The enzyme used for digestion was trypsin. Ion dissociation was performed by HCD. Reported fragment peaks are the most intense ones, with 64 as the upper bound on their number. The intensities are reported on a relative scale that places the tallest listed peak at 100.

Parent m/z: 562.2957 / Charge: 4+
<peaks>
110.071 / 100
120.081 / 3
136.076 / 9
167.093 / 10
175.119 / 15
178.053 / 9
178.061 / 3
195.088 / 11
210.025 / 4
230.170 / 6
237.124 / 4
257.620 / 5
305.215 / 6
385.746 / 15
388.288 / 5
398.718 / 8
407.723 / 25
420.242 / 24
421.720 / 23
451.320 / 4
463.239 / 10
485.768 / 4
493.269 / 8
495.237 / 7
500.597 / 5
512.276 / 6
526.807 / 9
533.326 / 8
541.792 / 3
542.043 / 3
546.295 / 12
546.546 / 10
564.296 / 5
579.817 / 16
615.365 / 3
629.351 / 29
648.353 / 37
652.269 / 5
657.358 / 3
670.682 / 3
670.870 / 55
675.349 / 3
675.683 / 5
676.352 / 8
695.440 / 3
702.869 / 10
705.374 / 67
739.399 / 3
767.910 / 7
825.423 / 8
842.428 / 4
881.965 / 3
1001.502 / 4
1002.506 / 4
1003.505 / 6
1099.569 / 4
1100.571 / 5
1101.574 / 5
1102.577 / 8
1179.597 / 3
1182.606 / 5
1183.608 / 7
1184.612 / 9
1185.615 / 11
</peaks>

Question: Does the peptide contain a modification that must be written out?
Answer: Yes. The peptide carries the following: a TMTpro tag on the N-terminus, oxidation on M6, carbamidomethylation on C8 and a TMTpro tag on K11.

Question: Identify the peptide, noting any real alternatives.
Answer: (tmtpro)-DIDGHM(ox)VC(cam)LDK(tmtpro)YR, probability 0.99

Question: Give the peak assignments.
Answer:
110.071 → Imm-H
705.374 → b4
670.870 → y8-CH4SO++
648.353 → b3
629.351 → y7++
420.242 → b1
421.720 → b5++
579.817 → y6++
175.119 → y1
385.746 → y3++
546.295 → p-CH4SO++++
195.088 → int GH
546.546 → p-CH4SO++++ isotope
167.093 → int GH-CO
702.869 → y8++
136.076 → Imm-Y
533.326 → b2
495.237 → b6++
305.215 → whole tag
842.428 → b5

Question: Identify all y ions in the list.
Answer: y1, y3, y6, y7 and y8.

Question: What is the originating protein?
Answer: Phospholipid hydroperoxide glutathione peroxidase GPX4 (Gpx4, O70325, Mus musculus), residues 48 to 60.

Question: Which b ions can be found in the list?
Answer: b1, b2, b3, b4, b5 and b6.

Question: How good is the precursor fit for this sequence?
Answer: Expected m/z 562.2943; deviation +2.5 ppm.